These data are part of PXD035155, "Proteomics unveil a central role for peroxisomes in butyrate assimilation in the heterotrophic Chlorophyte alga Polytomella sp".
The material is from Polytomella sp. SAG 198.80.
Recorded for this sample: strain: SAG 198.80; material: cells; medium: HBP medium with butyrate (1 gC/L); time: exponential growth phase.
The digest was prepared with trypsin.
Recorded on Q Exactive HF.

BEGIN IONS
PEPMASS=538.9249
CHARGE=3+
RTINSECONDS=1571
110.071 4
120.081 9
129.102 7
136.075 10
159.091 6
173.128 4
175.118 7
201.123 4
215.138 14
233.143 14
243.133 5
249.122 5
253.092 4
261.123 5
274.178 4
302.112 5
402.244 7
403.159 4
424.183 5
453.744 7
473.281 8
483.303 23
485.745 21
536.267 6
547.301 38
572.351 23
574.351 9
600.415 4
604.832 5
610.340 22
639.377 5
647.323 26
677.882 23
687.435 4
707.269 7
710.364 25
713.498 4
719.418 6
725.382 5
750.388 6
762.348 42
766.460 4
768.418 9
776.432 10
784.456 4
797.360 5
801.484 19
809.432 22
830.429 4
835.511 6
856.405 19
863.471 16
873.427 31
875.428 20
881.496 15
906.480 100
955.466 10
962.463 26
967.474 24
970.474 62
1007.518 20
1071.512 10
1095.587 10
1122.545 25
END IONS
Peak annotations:
| m/z | ion |
|---|---|
| 175.12 | y(1) +R |
| 547.30 | y(4) +PM(ox)K |
| 710.36 | y(5) +Y |
| 873.43 | y(6) +Y |
| 970.47 | y(7) +P |
| 485.75 | y(7)^2+ |
| 536.27 | y(8)^2+ +T |
| 243.13 | b(2) +LE |
| 483.30 | y(4)-CH4SO |
| 809.43 | y(6)-CH4SO |
| 856.41 | y(6)-NH3 |
| 906.48 | y(7)-CH4SO |
| 453.74 | y(7)-CH4SO^2+ |
| 215.14 | a(2) |
| 403.16 | int(WDT) |
| 424.18 | int(PYY) |
| 136.08 | imm Y |
| 159.09 | imm W |
Likeliest peptide: LEWDTPYYPM(ox)KR, probability 99%
PTMs: oxidation on M10 | Elemental formula: C75H107N17O21S | Monoisotopic mass: 1613.7548 Da | Error: -1.2 ppm | Share of listed intensity explained: 44% | Observed mass: 1613.753 Da | Residues the ladder does not order: L1-E2, W3-D4, P9-K11